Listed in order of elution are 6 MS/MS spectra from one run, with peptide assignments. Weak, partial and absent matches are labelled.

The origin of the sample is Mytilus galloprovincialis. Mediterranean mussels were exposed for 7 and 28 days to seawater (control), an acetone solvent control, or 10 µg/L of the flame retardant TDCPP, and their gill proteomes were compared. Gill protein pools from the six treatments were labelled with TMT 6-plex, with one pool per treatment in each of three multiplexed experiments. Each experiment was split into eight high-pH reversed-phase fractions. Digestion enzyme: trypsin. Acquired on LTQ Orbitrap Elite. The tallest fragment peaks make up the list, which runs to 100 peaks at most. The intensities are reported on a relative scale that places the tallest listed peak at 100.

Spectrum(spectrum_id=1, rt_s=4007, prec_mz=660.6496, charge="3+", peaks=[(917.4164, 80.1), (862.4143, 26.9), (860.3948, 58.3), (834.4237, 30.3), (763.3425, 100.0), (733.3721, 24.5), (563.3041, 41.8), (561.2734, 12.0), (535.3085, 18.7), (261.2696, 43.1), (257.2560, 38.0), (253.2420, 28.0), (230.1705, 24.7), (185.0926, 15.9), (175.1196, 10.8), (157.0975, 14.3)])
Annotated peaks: no assignments
Suggested sequence: no peptide assigned

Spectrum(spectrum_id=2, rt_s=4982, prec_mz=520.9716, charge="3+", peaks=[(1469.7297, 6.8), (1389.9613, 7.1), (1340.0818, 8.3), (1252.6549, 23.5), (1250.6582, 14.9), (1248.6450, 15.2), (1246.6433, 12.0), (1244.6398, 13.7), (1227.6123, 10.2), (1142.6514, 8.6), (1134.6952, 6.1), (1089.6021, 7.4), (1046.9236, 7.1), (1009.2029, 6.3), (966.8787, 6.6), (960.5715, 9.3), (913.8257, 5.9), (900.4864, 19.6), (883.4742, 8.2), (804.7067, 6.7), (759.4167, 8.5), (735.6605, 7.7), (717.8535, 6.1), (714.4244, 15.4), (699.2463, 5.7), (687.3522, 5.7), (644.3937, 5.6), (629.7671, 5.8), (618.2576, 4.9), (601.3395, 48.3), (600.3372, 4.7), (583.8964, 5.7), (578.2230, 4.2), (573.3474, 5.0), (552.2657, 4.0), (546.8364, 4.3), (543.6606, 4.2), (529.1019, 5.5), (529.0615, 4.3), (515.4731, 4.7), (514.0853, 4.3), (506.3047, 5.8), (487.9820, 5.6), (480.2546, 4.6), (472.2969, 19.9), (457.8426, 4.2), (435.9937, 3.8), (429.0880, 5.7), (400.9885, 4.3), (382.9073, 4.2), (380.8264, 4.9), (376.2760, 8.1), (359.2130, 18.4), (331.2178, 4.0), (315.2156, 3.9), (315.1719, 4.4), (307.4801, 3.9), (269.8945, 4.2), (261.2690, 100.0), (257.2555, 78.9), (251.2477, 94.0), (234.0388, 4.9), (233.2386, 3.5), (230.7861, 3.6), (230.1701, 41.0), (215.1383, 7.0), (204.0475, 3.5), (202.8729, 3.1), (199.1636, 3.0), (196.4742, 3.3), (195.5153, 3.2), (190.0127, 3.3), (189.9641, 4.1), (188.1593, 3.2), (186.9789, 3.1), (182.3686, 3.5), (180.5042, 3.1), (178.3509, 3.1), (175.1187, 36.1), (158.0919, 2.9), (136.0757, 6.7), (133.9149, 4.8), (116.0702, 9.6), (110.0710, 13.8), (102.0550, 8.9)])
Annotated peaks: 175.1187 y1, 331.2178 y3++, 960.5715 y6, 1089.6021 y7, 359.2130 b1, 472.2969 b2, 601.3395 b3, 714.4244 b4, 900.4864 b6, 158.0919 y1-NH3, 644.3937 y3-NH3, 759.4167 y4-NH3, 573.3474 a3, 102.0550 imm. E, 230.1701 intact tag
Suggested sequence: (tmt)-EIELADK(tmt)ER, favoured, 75%

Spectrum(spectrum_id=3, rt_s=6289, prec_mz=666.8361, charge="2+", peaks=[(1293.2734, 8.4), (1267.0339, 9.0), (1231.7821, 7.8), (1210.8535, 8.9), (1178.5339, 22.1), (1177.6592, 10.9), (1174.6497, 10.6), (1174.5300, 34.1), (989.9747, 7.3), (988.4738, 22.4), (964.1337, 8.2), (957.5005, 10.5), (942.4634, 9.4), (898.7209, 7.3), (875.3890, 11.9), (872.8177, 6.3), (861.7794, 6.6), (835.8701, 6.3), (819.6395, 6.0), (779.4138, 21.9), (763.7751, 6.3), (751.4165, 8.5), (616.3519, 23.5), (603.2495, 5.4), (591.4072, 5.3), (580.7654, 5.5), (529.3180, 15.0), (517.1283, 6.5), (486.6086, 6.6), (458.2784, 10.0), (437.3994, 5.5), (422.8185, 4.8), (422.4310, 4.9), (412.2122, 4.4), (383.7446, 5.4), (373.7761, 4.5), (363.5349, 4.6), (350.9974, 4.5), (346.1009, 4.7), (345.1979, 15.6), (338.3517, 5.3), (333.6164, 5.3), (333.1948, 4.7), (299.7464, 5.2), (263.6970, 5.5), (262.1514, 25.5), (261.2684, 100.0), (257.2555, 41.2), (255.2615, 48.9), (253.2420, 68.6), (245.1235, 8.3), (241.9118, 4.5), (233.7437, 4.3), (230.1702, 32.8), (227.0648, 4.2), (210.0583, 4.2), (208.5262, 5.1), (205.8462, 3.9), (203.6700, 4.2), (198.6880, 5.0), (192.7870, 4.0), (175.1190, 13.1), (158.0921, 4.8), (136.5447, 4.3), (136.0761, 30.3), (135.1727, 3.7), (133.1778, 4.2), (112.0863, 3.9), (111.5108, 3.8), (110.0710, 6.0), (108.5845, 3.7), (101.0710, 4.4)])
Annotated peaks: 175.1190 y1, 262.1514 y2, 875.3890 y7, 988.4738 y8, 345.1979 b1, 458.2784 b2, 529.3180 b3, 616.3519 b4, 779.4138 b5, 158.0921 y1-NH3, 245.1235 y2-NH3, 751.4165 a5, 112.0863 imm. R-NH3, 136.0761 imm. Y, 230.1702 intact tag
Suggested sequence: (tmt)-DLASYYESR, secure, 98%
Mods: a TMT 6/10/11-plex tag on the N-terminus | Theoretical neutral mass: 1331.6560 Da | Explained intensity: 29% | Bond coverage: 7 of 8 | Protein: DOCKER domain-containing protein (MGAL_10B044693, A0A8B6F234) | Location: 279-287 | Taxon: Mytilus galloprovincialis | Order taken from the database: Y6-E7

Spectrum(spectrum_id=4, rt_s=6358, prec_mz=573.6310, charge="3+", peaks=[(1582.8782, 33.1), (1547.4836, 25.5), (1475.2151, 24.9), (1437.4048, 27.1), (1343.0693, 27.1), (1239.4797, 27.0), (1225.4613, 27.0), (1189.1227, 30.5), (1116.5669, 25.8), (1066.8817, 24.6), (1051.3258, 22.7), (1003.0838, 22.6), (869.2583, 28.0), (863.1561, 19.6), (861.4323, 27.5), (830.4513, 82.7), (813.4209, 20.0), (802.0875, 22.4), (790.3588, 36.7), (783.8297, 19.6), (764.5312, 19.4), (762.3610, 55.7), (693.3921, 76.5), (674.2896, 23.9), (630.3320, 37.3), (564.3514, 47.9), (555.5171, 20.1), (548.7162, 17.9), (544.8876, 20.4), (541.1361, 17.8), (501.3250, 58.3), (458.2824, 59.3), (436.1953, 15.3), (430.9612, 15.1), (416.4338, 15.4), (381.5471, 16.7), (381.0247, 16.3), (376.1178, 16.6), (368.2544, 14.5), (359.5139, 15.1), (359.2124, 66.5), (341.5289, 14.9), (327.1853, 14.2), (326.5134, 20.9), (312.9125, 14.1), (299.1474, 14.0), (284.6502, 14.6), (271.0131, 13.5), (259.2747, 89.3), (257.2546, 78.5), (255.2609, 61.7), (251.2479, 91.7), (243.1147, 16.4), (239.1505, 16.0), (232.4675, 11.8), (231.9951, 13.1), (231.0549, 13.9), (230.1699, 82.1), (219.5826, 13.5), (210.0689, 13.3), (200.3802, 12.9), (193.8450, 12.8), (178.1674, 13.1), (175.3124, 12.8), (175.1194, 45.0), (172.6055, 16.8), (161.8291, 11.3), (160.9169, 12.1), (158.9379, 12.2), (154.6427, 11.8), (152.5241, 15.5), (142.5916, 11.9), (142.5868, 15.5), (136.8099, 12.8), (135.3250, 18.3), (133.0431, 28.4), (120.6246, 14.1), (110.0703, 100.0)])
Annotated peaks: 175.1194 y1, 564.3514 y4, 693.3921 y5, 830.4513 y6, 359.2124 b1, 458.2824 b2, 630.3320 b4, 790.3588 b5, 813.4209 y6-NH3, 762.3610 a5, 110.0703 imm. H, 133.0431 imm. C(cam), 230.1699 intact tag
Suggested sequence: (tmt)-EVDGC(cam)VHEYLLR, secure, 98%
Mods: a TMT 6/10/11-plex tag on the N-terminus and carbamidomethylation on C5 | Theoretical neutral mass: 1717.8660 Da | Explained intensity: 33% | Bond coverage: 8 of 11 | Order taken from the database: D3-G4, Y9-L11

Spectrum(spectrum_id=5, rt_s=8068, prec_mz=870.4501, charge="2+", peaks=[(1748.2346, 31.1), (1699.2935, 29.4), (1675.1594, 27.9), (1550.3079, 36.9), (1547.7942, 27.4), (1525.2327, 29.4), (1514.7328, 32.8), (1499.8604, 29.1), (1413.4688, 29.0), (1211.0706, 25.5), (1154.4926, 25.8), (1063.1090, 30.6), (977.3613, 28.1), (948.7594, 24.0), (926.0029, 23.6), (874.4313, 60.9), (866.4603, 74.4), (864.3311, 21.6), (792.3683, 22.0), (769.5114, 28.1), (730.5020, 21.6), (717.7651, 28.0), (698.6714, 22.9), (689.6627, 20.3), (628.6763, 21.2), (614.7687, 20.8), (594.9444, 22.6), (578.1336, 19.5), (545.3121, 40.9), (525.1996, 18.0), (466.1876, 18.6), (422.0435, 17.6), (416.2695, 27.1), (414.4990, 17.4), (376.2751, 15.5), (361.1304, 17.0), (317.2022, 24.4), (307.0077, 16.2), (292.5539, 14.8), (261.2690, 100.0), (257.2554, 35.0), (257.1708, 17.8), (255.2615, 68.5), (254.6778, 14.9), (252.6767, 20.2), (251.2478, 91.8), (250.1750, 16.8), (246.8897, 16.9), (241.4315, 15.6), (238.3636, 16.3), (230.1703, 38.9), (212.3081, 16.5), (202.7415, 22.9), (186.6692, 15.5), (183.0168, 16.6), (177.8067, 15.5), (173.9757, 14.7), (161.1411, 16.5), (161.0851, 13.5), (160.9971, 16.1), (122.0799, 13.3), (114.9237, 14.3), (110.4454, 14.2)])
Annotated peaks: 376.2751 y1, 866.4603 y5, 317.2022 b1, 416.2695 b2, 545.3121 b3, 874.4313 b6, 230.1703 intact tag
Suggested sequence: (tmt)-SVEVDDPDFMK(tmt), uncertain, 55%

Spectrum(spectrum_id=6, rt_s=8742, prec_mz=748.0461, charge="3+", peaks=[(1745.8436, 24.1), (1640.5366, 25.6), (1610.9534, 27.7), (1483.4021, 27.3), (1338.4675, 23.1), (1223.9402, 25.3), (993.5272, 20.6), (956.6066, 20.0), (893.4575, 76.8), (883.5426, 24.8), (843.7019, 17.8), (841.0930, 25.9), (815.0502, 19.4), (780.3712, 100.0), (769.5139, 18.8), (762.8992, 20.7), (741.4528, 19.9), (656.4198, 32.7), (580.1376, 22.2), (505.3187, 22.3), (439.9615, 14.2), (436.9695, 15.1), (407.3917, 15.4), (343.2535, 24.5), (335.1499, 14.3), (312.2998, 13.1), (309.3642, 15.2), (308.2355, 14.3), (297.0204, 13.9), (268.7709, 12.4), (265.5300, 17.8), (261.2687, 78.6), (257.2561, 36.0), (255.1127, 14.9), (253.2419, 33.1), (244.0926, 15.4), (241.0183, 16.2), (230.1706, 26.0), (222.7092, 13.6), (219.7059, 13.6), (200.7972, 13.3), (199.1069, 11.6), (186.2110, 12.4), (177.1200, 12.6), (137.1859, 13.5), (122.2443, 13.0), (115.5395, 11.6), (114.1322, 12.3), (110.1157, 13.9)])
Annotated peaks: 335.1499 y2, 343.2535 b1, 656.4198 b4, 769.5139 b5, 883.5426 b6, 230.1706 intact tag
Suggested sequence: (tmt)-LALELNEPEEGVAPTDC(cam)R, uncertain, 55%